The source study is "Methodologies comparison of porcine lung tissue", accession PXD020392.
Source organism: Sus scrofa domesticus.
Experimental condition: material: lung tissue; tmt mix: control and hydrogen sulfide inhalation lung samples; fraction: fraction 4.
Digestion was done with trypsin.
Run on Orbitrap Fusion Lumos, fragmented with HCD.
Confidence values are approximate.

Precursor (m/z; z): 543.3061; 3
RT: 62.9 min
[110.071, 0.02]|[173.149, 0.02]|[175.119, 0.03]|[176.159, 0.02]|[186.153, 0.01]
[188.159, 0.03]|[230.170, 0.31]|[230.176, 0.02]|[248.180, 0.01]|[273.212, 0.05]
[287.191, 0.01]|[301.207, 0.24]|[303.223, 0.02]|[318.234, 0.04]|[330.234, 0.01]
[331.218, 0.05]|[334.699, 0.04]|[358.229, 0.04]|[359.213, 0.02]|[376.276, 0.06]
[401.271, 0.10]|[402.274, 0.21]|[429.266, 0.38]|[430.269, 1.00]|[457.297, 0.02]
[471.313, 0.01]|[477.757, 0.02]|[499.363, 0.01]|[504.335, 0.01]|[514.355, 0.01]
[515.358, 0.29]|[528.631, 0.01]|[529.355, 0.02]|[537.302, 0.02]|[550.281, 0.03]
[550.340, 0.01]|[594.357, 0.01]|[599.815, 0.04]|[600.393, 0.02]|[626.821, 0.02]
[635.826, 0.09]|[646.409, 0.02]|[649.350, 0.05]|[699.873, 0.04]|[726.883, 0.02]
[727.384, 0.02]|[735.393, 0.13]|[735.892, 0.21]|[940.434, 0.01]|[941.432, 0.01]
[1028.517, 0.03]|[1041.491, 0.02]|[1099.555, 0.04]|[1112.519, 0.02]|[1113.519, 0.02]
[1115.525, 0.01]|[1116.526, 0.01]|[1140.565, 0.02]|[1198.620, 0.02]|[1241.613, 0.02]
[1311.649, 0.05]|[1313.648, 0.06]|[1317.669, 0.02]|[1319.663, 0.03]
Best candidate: [TMT6plex]-TVVAGSSEAAQK[TMT6plex] with a sodium ion in place of a proton (+21.982 Da) (unlocalised)
Assignment confidence: 40%
Marked peaks: intact tag 230.170; y1 376.276; y11^2 649.350; b1 331.218; y9 1099.555; y10^2 599.815; y9^2 550.281; y8 1028.517; prec-H2O^3 537.302; b3 529.355; y4 646.409; a1 303.223; b4 600.393; y10 1198.620; y2 504.335